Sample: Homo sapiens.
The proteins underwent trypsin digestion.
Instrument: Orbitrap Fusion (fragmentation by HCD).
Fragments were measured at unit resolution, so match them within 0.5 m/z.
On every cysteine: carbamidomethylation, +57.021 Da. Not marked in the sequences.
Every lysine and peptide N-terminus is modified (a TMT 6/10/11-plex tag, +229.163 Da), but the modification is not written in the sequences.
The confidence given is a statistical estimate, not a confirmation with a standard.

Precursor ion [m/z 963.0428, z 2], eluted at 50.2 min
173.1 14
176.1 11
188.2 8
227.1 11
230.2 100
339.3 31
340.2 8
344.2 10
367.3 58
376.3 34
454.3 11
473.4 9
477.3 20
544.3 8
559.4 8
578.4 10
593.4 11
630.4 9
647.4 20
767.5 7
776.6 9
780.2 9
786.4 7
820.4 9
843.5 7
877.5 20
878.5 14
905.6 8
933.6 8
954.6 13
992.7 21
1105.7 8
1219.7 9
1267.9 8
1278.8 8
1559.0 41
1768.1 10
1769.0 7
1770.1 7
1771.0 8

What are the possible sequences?
HPELNISEEGITK
Reliability: 99%

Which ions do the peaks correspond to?
376.3 -> y1+, 477.3 -> y2+, 647.4 -> y4+, 776.6 -> y5+, 905.6 -> y6+, 992.7 -> y7+, 1105.7 -> y8+, 1219.7 -> y9+, 1559.0 -> y12+, 780.2 -> y12++, 367.3 -> b1+, 593.4 -> b3+, 820.4 -> b5+, 933.6 -> b6+, 1278.8 -> b9+, 630.4 -> y4-NH3+, 544.3 -> y8-H2O++, 339.3 -> a1+

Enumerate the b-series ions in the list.
b1, b3, b5, b6 and b9.

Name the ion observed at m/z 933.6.
m/z 933.6 is assigned as b6+, that is, the first 6 residues (HPELNI), charge 1+.

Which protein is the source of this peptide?
Nucleolar transcription factor 1 (UBTF, P17480), residues 267 to 279.